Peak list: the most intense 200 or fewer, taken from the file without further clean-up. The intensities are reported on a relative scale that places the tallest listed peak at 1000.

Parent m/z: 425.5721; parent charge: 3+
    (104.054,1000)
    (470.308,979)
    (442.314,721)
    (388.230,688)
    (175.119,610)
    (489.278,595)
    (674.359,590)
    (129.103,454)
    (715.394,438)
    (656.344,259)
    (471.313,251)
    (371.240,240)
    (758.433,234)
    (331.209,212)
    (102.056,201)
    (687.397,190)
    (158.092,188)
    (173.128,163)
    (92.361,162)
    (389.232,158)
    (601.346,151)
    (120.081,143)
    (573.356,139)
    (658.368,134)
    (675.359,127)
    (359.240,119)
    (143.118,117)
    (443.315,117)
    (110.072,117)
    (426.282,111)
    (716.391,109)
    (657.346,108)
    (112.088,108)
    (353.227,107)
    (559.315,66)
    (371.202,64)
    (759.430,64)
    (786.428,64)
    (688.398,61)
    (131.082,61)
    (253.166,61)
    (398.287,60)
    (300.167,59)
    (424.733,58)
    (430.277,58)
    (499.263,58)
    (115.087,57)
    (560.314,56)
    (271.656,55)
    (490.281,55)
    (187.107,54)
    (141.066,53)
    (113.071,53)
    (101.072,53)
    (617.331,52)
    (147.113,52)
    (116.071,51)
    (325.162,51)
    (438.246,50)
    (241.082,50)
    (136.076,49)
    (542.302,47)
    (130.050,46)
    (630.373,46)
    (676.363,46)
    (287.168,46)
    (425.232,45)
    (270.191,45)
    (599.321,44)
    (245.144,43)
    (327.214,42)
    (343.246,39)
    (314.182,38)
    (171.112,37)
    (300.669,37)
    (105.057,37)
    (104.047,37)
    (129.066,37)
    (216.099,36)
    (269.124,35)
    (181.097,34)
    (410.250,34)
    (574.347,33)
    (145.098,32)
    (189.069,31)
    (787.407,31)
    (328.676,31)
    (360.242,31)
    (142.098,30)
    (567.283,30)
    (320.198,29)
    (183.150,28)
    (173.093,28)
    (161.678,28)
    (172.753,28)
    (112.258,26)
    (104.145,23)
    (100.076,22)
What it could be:
- RLTVMGGATGGVR (confident)
Chemical formula: C52H95N19O16S
Precursor mass error: +1.6 ppm
Share of listed intensity explained: 75%
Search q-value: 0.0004
Matched peaks:
101.072  internal-GA-CO
104.054  Imm-M
105.057  Imm-M M+1
112.088  Imm-R-NH3
129.066  internal-GA
145.098  internal-AT-CO
158.092  y1-NH3
173.093  internal-AT
175.119  y1
189.069  internal-MG
216.099  internal-TGG
245.144  y5++
253.166  b2-NH3
270.191  b2
271.656  y6-H2O++
300.167  y7-H2O++
300.669  y7-H2O++ M+1
314.182  y3-NH3
328.676  y8-H2O++
331.209  y3
343.246  a3
353.227  b3-H2O
371.202  y4-NH3
371.240  b3
388.230  y4
389.232  y4 M+1
442.314  a4
443.315  a4 M+1
470.308  b4
471.313  b4 M+1
489.278  y5
490.281  y5 M+1
542.302  y6-H2O
573.356  a5
599.321  y7-H2O
601.346  b5
617.331  y7
630.373  a6
656.344  y8-H2O
657.346  y8-H2O M+1
658.368  b6
674.359  y8
675.359  y8 M+1
676.363  y8 M+2
687.397  a7
688.398  a7 M+1
715.394  b7
716.391  b7 M+1
758.433  a8
759.430  a8 M+1
786.428  b8

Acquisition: The sample is from Salmo salar. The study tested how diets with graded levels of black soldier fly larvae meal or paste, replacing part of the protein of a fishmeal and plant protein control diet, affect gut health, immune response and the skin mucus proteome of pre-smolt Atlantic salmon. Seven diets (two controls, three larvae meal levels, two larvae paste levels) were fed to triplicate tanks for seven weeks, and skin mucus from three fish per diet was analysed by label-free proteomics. Sample details: material: skin mucus; time: 7 weeks of feeding. Proteins were proteolysed with trypsin. The instrument in this experiment was Q Exactive; ions were fragmented by HCD.